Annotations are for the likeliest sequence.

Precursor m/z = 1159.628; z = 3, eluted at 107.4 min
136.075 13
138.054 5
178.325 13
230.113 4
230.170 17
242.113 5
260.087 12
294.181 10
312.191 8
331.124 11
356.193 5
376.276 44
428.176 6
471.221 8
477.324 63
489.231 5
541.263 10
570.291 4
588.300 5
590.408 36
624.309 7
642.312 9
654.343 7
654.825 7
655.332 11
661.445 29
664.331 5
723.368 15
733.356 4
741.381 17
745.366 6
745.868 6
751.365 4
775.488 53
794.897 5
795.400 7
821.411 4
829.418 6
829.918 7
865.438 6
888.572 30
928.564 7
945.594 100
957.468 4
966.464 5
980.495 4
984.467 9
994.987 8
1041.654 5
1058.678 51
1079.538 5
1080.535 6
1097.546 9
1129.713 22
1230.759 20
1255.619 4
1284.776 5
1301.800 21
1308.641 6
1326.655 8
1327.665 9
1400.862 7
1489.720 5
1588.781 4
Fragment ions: 376.276 (y1 +K(+229.16)); 477.324 (y2 +T); 590.408 (y3 +L); 661.445 (y4 +A); 775.488 (y5 +N); 888.572 (y6 +L); 945.594 (y7 +G); 1058.678 (y8 +L); 1129.713 (y9 +A); 1230.759 (y10 +T); 1301.800 (y11 +A); 1400.862 (y12 +V); 260.087 (b3 +SGD); 331.124 (b4 +A); 428.176 (b5 +P); 541.263 (b6 +L); 642.312 (b7 +T); 741.381 (b8 +V); 984.467 (b10 +NE); 1097.546 (b11 +L); 1255.619 (b13 +GT); 1326.655 (b14 +A); 1489.720 (b15 +Y); 1588.781 (b16 +V); 928.564 (y7-NH3); 1041.654 (y8-NH3); 1284.776 (y11-NH3); 723.368 (b8-H2O); 966.464 (b10-H2O); 1079.538 (b11-H2O); 1308.641 (b14-H2O); 230.113 (int. GTA); 294.181 (int. PLT-H2O); 312.191 (int. PLT); 356.193 (int. GLNA); 654.343 (int. PLTVNE); 136.075 (imm(Y)); 230.170 (tag ion); 1080.535 (b11-H2O M+1); 1327.665 (b14 M+1)
ID: SGDAPLTVNELGTAYVSATTGAVATALGLNALTK(+229.16)
Chance of being right: 99%
Molecular formula: C149[13C]4H255N38[15N]O52
Calculated monoisotopic mass: 3475.8613 Da
Intensity explained: 83%
Cleavages seen: 24 of 33
Protein match: Sideroflexin-1 (SFXN1, Q9H9B4)
Protein positions: 137-170
Species: Homo sapiens
Measured neutral mass: 3475.862 Da

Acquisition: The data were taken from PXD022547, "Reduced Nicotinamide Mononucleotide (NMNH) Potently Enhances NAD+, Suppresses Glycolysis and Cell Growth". organism=Homo sapiens. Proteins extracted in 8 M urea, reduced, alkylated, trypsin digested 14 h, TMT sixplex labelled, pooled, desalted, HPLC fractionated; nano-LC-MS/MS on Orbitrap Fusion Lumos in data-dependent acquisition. Recorded for this sample: material: cultured cells. Peptides were produced with trypsin as the protease. The instrument was Orbitrap Fusion Lumos, and the fragmentation method was HCD.